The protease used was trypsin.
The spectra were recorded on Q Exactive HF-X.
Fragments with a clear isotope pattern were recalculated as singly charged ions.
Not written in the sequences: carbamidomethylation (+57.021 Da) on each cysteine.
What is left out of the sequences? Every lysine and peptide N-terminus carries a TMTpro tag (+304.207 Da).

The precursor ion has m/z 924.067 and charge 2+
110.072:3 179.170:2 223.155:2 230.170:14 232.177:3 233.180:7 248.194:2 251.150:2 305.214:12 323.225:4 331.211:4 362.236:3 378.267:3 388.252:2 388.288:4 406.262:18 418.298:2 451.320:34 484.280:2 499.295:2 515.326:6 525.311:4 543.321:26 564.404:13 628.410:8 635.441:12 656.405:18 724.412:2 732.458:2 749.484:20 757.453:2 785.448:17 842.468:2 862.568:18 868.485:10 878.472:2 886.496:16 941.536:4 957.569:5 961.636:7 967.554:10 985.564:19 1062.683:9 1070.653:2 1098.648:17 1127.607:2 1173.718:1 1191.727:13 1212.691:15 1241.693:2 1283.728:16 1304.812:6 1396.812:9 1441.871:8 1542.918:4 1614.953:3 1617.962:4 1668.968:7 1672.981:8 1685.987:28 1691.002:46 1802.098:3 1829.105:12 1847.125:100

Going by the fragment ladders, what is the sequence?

At charge 2+, a precursor m/z of 924.067 gives a neutral mass of 1846.119 Da.

y ions: C-terminus first, starting mass water plus a proton (19.018):
y1 451.320: +432.302 = K(+304.21)
y2 564.404: +113.084 = L/I
y3 635.441: +71.037 = A
y4 749.484: +114.043 = N
y5 862.568: +113.084 = L/I
y6 961.636: +99.068 = V
y7 1062.683: +101.047 = T
y8 1191.727: +129.044 = E
y9 1304.812: +113.085 = L/I
y10 1441.871: +137.059 = H
Subtract the last y ion from the whole peptide (MH+): 405.26 = T with the terminal +304.21

Here is the b series, read from the N-terminus and starting from a proton (1.007):
b1 406.262: +405.255 = T with the terminal +304.21
b2 543.321: +137.059 = H
b3 656.405: +113.084 = L/I
b4 785.448: +129.043 = E
b5 886.496: +101.048 = T
b6 985.564: +99.068 = V
b7 1098.648: +113.084 = L/I
b8 1212.691: +114.043 = N
b9 1283.728: +71.037 = A
b10 1396.812: +113.084 = L/I
End of the b ladder to MH+ - H2O: 432.30 = K(+304.21)

THIETVINALK is the matched peptide, and its calculated mass is 1846.117 Da. The masses do not tell L from I, so that choice is not read from the ladders.

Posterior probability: 99%
Peak identities:
m/z 451.320: y1
m/z 564.404: y2
m/z 635.441: y3
m/z 749.484: y4
m/z 862.568: y5
m/z 961.636: y6
m/z 1062.683: y7
m/z 1191.727: y8
m/z 1304.812: y9
m/z 1441.871: y10
m/z 406.262: b1
m/z 543.321: b2
m/z 656.405: b3
m/z 785.448: b4
m/z 886.496: b5
m/z 985.564: b6
m/z 1098.648: b7
m/z 1212.691: b8
m/z 1283.728: b9
m/z 1396.812: b10
m/z 732.458: y4-NH3
m/z 1173.718: y8-H2O
m/z 525.311: b2-H2O
m/z 868.485: b5-H2O
m/z 967.554: b6-H2O
m/z 484.280: b6-H2O^2+
m/z 378.267: a1
m/z 515.326: a2
m/z 628.410: a3
m/z 757.453: a4
m/z 957.569: a6
m/z 1070.653: a7
m/z 1847.125: precursor
m/z 223.155: internal HI-CO
m/z 251.150: internal HI
m/z 110.072: immonium H
m/z 305.214: intact tag